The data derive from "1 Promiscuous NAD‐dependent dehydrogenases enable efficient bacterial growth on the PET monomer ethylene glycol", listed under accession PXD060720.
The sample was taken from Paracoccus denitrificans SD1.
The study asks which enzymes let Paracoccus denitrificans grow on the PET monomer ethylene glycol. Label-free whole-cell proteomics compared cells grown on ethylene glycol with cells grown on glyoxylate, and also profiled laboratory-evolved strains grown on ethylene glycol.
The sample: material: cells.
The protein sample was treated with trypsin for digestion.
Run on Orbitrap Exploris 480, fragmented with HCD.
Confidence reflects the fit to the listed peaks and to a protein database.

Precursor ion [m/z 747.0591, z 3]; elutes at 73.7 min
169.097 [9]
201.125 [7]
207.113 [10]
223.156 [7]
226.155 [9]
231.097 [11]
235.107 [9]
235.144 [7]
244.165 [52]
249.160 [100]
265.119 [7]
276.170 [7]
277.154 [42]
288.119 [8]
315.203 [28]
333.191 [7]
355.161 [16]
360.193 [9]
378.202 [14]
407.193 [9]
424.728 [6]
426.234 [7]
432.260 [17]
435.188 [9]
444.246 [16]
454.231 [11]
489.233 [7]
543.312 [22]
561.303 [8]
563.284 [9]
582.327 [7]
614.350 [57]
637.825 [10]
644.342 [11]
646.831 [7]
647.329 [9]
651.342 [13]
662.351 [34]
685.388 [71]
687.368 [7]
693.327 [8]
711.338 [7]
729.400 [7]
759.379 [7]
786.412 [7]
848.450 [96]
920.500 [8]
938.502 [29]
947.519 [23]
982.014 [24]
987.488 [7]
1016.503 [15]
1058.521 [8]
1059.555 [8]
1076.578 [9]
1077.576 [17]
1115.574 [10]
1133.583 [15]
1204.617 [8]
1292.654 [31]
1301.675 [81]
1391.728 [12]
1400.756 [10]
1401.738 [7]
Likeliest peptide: LYTEGFKVPAGEVYAAVEAPK [confident, 99%]
Mods: none
Molecular formula: C105H159N23O31
Calculated mass: 2238.1572 Da
Error: -0.8 ppm
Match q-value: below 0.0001
From protein: NADH-quinone oxidoreductase subunit D (nuoD, A1B495)
Residues: 333-353
Species: Paracoccus denitrificans
Assigned peaks:
169.097 → internal PA
207.113 → internal YA-CO
226.155 → y2-H2O
231.097 → internal TE
235.107 → internal YA
244.165 → y2
249.160 → a2
265.119 → internal YT
276.170 → internal FK
277.154 → b2
288.119 → internal TEG
315.203 → y3
333.191 → internal GFK
355.161 → internal PAGE
360.193 → b3-H2O
378.202 → b3
424.728 → y8^2+
426.234 → y4-H2O
432.260 → internal GFKV
435.188 → internal TEGF
444.246 → y4
454.231 → internal PAGEV
489.233 → b4-H2O
543.312 → y5
614.350 → y6
637.825 → b12-H2O^2+
646.831 → b12^2+
647.329 → b12^2+ isotope
651.342 → y13^2+
685.388 → y7
693.327 → b6-H2O
711.338 → b6
848.450 → y8
938.502 → b8
947.519 → y9
982.014 → y19^2+
1115.574 → y11-H2O
1133.583 → y11
1204.617 → y12
1292.654 → b12
1301.675 → y13
1391.728 → b13
1400.756 → y14